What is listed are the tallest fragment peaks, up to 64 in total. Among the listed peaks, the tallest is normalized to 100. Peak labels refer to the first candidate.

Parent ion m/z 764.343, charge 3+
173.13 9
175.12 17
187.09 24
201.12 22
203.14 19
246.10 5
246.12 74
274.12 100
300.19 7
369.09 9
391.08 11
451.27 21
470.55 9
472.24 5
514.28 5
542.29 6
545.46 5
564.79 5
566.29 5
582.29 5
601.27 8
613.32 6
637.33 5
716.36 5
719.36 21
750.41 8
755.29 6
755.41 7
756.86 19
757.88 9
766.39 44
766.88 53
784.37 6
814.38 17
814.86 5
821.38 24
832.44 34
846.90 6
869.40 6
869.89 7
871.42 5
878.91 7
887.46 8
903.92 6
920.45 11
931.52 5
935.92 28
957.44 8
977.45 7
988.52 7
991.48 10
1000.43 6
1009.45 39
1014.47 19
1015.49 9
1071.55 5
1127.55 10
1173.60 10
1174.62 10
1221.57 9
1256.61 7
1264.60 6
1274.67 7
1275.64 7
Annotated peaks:
175.12	y1
246.12	a2
274.12	b2
451.27	y3
566.29	y4
637.33	y5
750.41	y6
756.86	y12^2
814.38	y13^2
869.40	y14-H2O^2
869.89	y14-NH3^2
887.46	y7
903.92	y15-CH4SO^2
935.92	y15^2
977.45	y16-CH4SO^2
988.52	y8
1000.43	y16-H2O^2
1009.45	y16^2
1264.60	y10
Likeliest peptide: SWFDQDTFEM[Oxidation]THLADYLR
Match probability: 0.99
Modified residues: oxidation on M10 | Formula: C103H143N25O33S | Matched intensity: 43% | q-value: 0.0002 | Protein: Sll0735 protein (sll0735, P74630) | Protein positions: 375-392 | Taxon: Synechocystis sp.
Probable second peptide in the scan: QMLEDIATLTGGQVISEDAGLK [z=3] - y7 719.36, y8 832.44, y12 1173.60, y13 1274.67

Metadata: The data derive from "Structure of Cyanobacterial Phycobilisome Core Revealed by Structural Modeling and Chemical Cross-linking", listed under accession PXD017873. The sample was prepared from Synechocystis sp. PCC 6803 substr. GT-S. The sample: treatment: BS3 chemical cross-linking. Peptides were generated by digestion with trypsin. Spectra were acquired on Q Exactive HF.